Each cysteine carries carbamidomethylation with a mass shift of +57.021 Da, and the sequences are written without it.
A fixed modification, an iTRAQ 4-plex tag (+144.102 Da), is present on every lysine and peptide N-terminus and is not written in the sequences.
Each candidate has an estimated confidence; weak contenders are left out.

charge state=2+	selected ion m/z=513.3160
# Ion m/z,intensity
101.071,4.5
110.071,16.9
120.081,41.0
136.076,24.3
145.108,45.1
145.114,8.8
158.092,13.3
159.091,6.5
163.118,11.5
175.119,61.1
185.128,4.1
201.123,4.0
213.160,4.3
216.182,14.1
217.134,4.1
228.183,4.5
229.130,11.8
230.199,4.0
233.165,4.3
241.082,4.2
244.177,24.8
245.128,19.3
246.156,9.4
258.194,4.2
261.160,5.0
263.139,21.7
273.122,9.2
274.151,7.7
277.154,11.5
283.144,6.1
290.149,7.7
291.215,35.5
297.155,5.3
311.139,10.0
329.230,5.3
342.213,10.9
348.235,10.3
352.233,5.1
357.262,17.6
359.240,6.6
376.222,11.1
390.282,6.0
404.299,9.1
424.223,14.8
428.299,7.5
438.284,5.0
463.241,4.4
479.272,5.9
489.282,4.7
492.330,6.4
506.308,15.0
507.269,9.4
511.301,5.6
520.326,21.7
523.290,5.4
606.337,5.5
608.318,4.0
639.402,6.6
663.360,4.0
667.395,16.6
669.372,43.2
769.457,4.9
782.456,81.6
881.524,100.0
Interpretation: VIYFLAR [0.99]
PTMs: only the fixed ones
Formula: C48[13C]3H80N11[15N]O10
Error: -1.6 ppm
Explained intensity: 58%
Bonds covered: 6 of 6
Protein's organism: Mus musculus
Order taken from the database: none
Labelled peaks:
* 120.081 = Imm-F
* 136.076 = Imm-Y
* 145.108 = whole tag
* 158.092 = y(1)-NH3
* 175.119 = y(1)
* 185.128 = LA internal
* 216.182 = a(1)
* 229.130 = y(2)-NH3
* 233.165 = FL-CO internal
* 244.177 = b(1)
* 246.156 = y(2)
* 261.160 = FL internal
* 277.154 = IY internal
* 283.144 = YF-CO internal
* 311.139 = YF internal
* 342.213 = y(3)-NH3
* 357.262 = b(2)
* 359.240 = y(3)
* 424.223 = IYF internal
* 489.282 = y(4)-NH3
* 492.330 = a(3)
* 506.308 = y(4)
* 520.326 = b(3)
* 639.402 = a(4)
* 667.395 = b(4)
* 669.372 = y(5)
* 782.456 = y(6)

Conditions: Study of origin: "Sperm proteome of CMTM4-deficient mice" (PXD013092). Material from Mus musculus was analysed. Recorded for this sample: material: sperm; itraq mix: Cmtm4 knockout and wild type. Peptides were generated by digestion with trypsin. Instrument for these spectra: Q Exactive.